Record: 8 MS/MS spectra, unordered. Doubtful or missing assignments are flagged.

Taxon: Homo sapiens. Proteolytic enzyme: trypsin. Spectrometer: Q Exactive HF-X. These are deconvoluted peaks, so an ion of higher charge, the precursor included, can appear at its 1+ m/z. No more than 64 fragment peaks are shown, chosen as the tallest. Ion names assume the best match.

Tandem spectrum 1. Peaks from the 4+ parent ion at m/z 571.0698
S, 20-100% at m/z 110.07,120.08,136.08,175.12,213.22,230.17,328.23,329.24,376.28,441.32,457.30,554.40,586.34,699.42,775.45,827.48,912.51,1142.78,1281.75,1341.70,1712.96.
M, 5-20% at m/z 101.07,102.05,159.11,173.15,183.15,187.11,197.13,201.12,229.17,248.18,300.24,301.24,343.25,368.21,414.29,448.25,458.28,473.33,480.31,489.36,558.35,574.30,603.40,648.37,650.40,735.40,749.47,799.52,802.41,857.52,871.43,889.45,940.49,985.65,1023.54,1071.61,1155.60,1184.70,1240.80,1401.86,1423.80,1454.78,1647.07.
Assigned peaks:
y1 +K(+229.16): 376.28
y2 +L: 489.36
y3 +N: 603.40
y5 +GD: 775.45
y6 +H: 912.51
y8 +DQ: 1155.60
y10 +SV: 1341.70
y11 +I: 1454.78
b1 +(+229.16)-V: 329.24
b2 +Q: 457.30
b3 +Q(+0.98): 586.34
b4 +L: 699.42
b5 +Q: 827.48
y7-NH3: 1023.54
a1: 301.24
a3: 558.35
internal SV-CO: 159.11
internal SV: 187.11
internal IS: 201.12
Q immonium: 101.07
H immonium: 110.07
intact tag: 230.17
What it could be:
#1 (+229.16)-VQQ(+0.98)LQISVDQHGDNLK(+229.16) | 0.70
#2 (+229.16)-VQ(+0.98)QLQISVDQHGDNLK(+229.16) | 0.30
Same sequence; the site is what is uncertain.
Taxon: Homo sapiens

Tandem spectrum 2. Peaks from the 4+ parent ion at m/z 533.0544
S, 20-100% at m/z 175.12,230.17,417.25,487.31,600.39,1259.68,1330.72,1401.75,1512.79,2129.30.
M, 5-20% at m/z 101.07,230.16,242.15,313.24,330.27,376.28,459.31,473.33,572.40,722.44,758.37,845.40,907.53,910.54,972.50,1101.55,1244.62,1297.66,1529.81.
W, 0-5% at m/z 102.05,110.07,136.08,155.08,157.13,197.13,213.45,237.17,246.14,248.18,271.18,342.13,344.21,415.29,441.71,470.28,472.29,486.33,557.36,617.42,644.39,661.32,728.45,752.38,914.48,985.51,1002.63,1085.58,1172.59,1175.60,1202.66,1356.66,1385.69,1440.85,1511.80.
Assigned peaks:
y1 +R: 175.12
y3 +LE: 417.25
y5 +ED: 661.32
y6 +P: 758.37
y7 +S: 845.40
y8 +K(+229.16): 1202.66
y9 +G: 1259.68
y10 +A: 1330.72
y11 +A: 1401.75
y12 +Q: 1529.81
b2 +(+229.16)-KE: 487.31
b3 +L: 600.39
b4 +Q: 728.45
y12-H2O: 1511.80
y12-NH3: 1512.79
b2-NH3: 470.28
a1: 330.27
a2: 459.31
a3: 572.40
internal LQ: 242.15
internal PED: 342.13
internal GK(+229.16): 415.29
internal AGK(+229.16): 486.33
internal AAGK(+229.16): 557.36
Q immonium: 101.07
E immonium: 102.05
intact tag: 230.17
What it could be:
#1 (+229.16)-KELQAAGK(+229.16)SPEDLER | 0.75
#2 K(+229.16)ELQAAGK(+229.16)SPEDLER | 0.25
Same sequence; the site is what is uncertain.
Taxon: Homo sapiens

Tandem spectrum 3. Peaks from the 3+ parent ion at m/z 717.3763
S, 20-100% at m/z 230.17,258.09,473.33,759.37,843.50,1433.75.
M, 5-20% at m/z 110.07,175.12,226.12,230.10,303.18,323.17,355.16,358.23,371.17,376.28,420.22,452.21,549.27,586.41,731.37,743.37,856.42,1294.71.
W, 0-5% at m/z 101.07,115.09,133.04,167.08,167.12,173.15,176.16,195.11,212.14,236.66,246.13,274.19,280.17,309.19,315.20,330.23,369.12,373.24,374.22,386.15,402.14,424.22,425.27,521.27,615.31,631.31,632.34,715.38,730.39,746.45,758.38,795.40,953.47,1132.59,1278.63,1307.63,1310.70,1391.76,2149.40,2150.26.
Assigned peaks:
y1 +K(+229.16): 376.28
y2 +P: 473.33
y3 +I: 586.41
y4 +C(+57.02): 746.45
y5 +P: 843.50
y9: 1294.71
y10 +P: 1391.76
b1 +(+229.16)-Q: 358.23
b3 +P(+15.99)C(+57.02): 631.31
b4 +Q: 759.37
b5 +P: 856.42
b6 +P: 953.47
b9 +PQE: 1307.63
a1: 330.23
a4: 731.37
internal PP-CO: 167.12
internal PP: 195.11
internal QP: 226.12
internal PC(+57.02)-CO: 230.10
internal PC(+57.02): 258.09
internal QPP: 323.17
internal PQE: 355.16
internal PC(+57.02)I: 371.17
internal C(+57.02)QP: 386.15
internal P(+15.99)C(+57.02)Q: 402.14
internal QPPP: 420.22
internal PPQE: 452.21
internal PPPQE: 549.27
Q immonium: 101.07
C(cam) immonium: 133.04
intact tag: 230.17
What it could be:
#1 (+229.16)-QP(+15.99)C(+57.02)QPPPQEPC(+57.02)IPK(+229.16) | 0.65

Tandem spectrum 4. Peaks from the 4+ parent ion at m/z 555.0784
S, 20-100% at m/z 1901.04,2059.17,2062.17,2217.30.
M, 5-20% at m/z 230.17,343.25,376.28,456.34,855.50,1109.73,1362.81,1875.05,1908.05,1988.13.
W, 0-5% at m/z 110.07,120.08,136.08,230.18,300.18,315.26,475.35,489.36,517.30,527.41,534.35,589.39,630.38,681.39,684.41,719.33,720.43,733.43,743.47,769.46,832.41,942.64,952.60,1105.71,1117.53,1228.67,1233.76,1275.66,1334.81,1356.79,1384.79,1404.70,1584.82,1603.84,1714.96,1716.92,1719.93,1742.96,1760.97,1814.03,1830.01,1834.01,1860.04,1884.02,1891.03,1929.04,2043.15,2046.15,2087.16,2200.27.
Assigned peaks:
y1 +K(+229.16): 376.28
y2 +V: 475.35
y3 +N: 589.39
y4 +M: 720.43
y8: 1275.66
y9 +E: 1404.70
y11 +LK(+229.16): 1875.05
b1 +(+229.16)-L: 343.25
b2 +L: 456.34
b4 +K(+229.16)E: 942.64
b5 +Y: 1105.71
b6 +Q: 1233.76
b7 +E(+21.98): 1384.79
b10 +LMN: 1742.96
a1: 315.26
a7: 1356.79
a10: 1714.96
precursor: 2217.30
Y immonium: 136.08
intact tag: 230.17
What it could be:
#1 (+229.16)-LLK(+229.16)EYQELMNVK(+229.16) with a sodium ion in place of a proton (+21.982 Da) (unlocalised) | 0.40

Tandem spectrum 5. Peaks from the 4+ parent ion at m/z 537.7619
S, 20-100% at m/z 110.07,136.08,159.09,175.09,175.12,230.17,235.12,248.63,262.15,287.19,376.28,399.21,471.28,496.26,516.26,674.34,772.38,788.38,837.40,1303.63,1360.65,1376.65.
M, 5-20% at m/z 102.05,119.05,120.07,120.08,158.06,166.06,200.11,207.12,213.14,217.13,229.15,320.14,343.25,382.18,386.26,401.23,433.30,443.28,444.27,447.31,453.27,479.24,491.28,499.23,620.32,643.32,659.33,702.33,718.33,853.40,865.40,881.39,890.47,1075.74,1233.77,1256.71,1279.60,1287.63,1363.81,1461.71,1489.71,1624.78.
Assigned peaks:
y1 +R: 175.12
y2 +S: 262.15
y3 +H: 399.21
y3(2+): 200.11
y4 +P: 496.26
y4(2+): 248.63
y5 +Y: 659.33
y10: 1360.65
b1 +(+229.16)-G: 287.19
b3 +PS: 471.28
b5 +W(+15.99)D: 788.38
b9: 1303.63
b10 +W: 1489.71
y3-NH3: 382.18
y4-NH3: 479.24
b3-H2O: 453.27
a3: 443.28
a10: 1461.71
internal PH-CO: 207.12
internal PH: 235.12
internal PFR: 401.23
internal DPFR: 516.26
internal PFRDW: 702.33
internal PFRDWY: 865.40
H immonium: 110.07
F immonium: 120.08
Y immonium: 136.08
W immonium: 159.09
intact tag: 230.17
What it could be:
#1 (+229.16)-GPSW(+15.99)DPFRDWYPHSR | 0.30
#2 (+229.16)-GPSWDPFRDW(+15.99)YPHSR | 0.30
#3 (+229.16)-GPSWDP(+15.99)FRDWYPHSR | 0.10
Same sequence; the site is what is uncertain.

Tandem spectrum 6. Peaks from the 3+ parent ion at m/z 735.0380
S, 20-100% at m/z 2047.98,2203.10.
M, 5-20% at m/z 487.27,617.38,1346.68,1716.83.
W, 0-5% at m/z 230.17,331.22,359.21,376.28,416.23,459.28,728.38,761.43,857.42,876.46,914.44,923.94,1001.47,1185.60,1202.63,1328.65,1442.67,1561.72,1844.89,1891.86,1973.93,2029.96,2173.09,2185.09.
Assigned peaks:
y1 +K(+229.16): 376.28
y4 +P(+15.99)GA: 617.38
y6 +GS: 761.43
y7 +D: 876.46
y10 +P(+15.99)GR: 1202.63
y12 +GS: 1346.68
y16: 1716.83
y18 +GA: 1844.89
b1 +(+229.16)-E: 359.21
b2 +G: 416.23
b3 +A: 487.27
b6 +P(+15.99)GA: 728.38
b7 +E: 857.42
b8 +G: 914.44
b9 +S: 1001.47
b13: 1442.67
y10-NH3: 1185.60
a1: 331.22
a3: 459.28
precursor: 2203.10
intact tag: 230.17
What it could be:
#1 (+229.16)-EGAP(+15.99)GAEGSP(+15.99)GRDGSP(+15.99)GAK(+229.16) | 0.70

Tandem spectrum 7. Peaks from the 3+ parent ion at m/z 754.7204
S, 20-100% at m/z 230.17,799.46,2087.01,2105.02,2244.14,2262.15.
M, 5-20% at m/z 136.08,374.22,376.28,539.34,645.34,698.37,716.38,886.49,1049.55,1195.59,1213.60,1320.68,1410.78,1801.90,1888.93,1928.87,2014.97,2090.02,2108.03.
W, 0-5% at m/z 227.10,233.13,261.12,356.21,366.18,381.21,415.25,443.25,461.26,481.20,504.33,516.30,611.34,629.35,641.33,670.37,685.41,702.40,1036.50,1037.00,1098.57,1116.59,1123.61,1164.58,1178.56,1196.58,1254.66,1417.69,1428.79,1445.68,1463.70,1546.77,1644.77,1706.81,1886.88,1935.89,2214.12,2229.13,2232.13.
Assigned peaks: no assignments
What it could be: not identified

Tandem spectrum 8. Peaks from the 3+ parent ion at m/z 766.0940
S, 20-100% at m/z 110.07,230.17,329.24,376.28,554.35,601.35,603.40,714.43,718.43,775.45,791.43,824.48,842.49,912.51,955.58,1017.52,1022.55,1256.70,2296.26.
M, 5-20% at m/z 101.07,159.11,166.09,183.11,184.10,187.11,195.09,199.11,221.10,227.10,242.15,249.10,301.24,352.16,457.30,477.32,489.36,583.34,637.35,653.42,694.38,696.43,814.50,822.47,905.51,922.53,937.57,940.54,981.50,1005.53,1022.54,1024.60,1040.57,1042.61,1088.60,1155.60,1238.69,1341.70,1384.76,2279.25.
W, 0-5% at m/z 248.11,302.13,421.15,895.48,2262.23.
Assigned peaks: no assignments
What it could be: not identified